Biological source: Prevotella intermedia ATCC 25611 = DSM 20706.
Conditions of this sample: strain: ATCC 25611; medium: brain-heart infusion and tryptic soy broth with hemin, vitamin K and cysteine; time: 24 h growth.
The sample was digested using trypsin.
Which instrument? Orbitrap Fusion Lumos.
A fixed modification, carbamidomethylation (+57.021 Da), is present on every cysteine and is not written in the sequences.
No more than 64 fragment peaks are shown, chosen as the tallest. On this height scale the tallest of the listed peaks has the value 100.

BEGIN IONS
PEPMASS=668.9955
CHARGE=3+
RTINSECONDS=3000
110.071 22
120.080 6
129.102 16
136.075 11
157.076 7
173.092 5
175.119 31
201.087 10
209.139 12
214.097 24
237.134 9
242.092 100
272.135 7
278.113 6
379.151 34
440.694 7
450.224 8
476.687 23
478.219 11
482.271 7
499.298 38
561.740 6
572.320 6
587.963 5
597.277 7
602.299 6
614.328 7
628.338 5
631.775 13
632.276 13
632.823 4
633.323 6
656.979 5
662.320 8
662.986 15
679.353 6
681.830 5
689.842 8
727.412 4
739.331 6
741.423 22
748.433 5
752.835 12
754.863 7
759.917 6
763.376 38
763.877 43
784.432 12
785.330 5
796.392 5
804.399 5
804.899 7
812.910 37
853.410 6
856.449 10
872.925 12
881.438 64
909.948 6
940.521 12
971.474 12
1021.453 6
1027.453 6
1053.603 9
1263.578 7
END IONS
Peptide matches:
  AEVNGQSIDLGVGLYYIR and a calcium ion in place of two protons (+37.947 Da), position not fixed by the fragments (weak, 40%)
Precursor neutral mass: 2003.965 Da
Peak identities: y1 = 175.119, precursor-H2O^3+ = 662.986, y6 = 784.432, y8 = 940.521, Y immonium = 136.075, b2 = 201.087, y9 = 1053.603, y4 = 614.328, y15^2+ = 853.410, y16^3+ = 602.299, y14^2+ = 796.392, a2 = 173.092, y5 = 727.412